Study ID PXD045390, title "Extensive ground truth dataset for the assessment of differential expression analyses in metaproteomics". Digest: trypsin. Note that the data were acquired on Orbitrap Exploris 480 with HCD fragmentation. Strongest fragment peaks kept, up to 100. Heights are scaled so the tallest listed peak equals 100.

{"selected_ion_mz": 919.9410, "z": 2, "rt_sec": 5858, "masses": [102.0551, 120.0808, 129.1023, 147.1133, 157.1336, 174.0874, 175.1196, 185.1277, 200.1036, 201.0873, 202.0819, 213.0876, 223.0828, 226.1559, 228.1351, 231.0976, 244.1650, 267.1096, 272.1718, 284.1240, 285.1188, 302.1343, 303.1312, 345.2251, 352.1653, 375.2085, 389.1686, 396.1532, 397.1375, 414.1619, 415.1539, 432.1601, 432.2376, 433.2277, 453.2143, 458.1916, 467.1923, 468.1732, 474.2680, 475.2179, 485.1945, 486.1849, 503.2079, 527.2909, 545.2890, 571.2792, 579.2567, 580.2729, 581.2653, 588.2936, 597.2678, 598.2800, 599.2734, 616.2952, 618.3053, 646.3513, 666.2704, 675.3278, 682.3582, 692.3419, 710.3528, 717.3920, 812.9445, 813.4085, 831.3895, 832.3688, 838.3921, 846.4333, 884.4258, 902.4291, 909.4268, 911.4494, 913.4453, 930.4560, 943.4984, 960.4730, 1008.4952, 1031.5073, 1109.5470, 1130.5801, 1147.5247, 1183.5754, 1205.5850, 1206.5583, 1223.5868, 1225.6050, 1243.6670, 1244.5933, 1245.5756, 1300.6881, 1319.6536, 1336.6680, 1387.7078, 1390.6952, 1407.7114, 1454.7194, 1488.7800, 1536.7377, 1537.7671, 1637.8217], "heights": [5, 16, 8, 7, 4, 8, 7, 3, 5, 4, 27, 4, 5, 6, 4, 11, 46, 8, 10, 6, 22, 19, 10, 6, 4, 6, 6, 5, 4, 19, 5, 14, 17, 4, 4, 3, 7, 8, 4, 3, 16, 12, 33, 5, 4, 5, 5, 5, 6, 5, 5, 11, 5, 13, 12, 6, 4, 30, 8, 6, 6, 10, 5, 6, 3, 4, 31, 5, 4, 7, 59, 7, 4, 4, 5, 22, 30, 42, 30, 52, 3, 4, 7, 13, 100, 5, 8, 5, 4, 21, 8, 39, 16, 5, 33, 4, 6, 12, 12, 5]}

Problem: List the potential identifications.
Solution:
1) NSTEAINTVAYGWGMPK | very strong, 99%

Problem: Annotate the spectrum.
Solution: {"y11": 1223.5868, "y8": 909.4268, "y2": 244.1650, "y12": 1336.6680, "b5": 503.2079, "y13": 1407.7114, "y7": 838.3921, "y10": 1109.5470, "y6": 675.3278, "y9": 1008.4952, "b2": 202.0819, "b3-18": 285.1188, "b4-18": 414.1619, "internal TEA": 302.1343, "b5-18": 485.1945, "y11-17": 1206.5583, "b6": 616.2952, "y14": 1536.7377, "y5": 618.3053, "b5-17": 486.1849, "internal TE": 231.0976, "b6-18": 598.2800, "b3": 303.1312, "y12-17": 1319.6536, "a2": 174.0874, "y1-18": 129.1023, "y11-18": 1205.5850, "y1": 147.1133, "y3": 375.2085, "internal STEA": 389.1686, "internal TEA-18": 284.1240, "y2-18": 226.1559, "y13-17": 1390.6952, "b6-17": 599.2734, "E immonium": 102.0551, "y15": 1637.8217, "internal AI-28": 157.1336, "internal EA": 201.0873, "internal TE-18": 213.0876, "b9": 930.4560, "internal IN": 228.1351, "a5": 475.2179, "b8": 831.3895, "internal AI": 185.1277, "b11-17": 1147.5247}

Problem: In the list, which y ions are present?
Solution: y1, y2, y3, y5, y6, y7, y8, y9, y10, y11, y12, y13, y14 and y15.

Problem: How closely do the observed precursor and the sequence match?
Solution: Taking 919.9407 as the calculated m/z, the error equals +0.3 ppm.

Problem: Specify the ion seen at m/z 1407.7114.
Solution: m/z 1407.7114 is due to y13, that is, the last 13 residues (AINTVAYGWGMPK), charge 1+.

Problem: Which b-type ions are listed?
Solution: b2, b3, b5, b6, b8 and b9.